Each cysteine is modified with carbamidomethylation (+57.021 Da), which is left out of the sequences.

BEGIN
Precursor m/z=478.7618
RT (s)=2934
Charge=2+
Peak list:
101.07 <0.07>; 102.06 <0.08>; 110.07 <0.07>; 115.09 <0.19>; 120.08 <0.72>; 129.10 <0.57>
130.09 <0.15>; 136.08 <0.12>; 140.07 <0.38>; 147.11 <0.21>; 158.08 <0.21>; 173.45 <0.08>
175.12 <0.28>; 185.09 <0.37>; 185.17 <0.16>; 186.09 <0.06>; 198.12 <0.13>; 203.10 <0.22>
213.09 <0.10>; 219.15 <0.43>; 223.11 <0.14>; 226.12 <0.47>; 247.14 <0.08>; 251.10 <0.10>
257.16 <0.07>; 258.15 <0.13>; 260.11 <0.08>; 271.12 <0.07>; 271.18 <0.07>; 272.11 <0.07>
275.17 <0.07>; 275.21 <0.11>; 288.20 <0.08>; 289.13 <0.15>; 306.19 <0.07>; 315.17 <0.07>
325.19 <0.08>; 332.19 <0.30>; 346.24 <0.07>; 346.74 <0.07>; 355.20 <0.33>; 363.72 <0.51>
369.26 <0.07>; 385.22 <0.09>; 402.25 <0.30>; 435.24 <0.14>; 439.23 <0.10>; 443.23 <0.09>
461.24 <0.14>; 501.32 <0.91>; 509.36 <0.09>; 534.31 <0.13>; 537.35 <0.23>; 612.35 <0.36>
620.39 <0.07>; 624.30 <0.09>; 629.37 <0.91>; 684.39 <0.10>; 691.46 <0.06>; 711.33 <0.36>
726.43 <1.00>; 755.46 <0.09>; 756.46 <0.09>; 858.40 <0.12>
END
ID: ETPQVNIR
Probability correct: 99%
Also possible: none close
Mods: none
Molecular formula: C40H69N13O14
Theoretical neutral mass: 955.5087 Da
Mass error: +0.4 ppm
Cleavages seen: 6 of 7
Species: Fusobacterium nucleatum
Observed mass: 955.509 Da
Ions assigned:
Imm-Q 101.07
a1 102.06
y1 175.12
a2 203.10
b2-H2O 213.09
y2-NH3 271.18
y2 288.20
internal PQV 325.19
y6-NH3++ 355.20
y6++ 363.72
y3-NH3 385.22
y3 402.25
internal PQVN 439.23
y4 501.32
y5-NH3 612.35
y5 629.37
y6 726.43
Likely also present: VIRPAM(+15.99)VIVCKK, charge 3, m/z 477.28; its peaks: y1 147.11, y2 275.21, b3 369.26, y3 435.24, y4 534.31, b5 537.35, b6 684.39

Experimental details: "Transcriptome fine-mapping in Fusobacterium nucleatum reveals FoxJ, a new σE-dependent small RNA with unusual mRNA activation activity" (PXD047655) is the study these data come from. Sample organism: Fusobacterium nucleatum subsp. nucleatum ATCC 23726. Sample conditions: strain: ATCC 23726; material: cells; genome: NZ_CP028109.1. Proteins were digested with trypsin. The mass spectrometer used was Orbitrap Fusion, with HCD as the fragmentation method.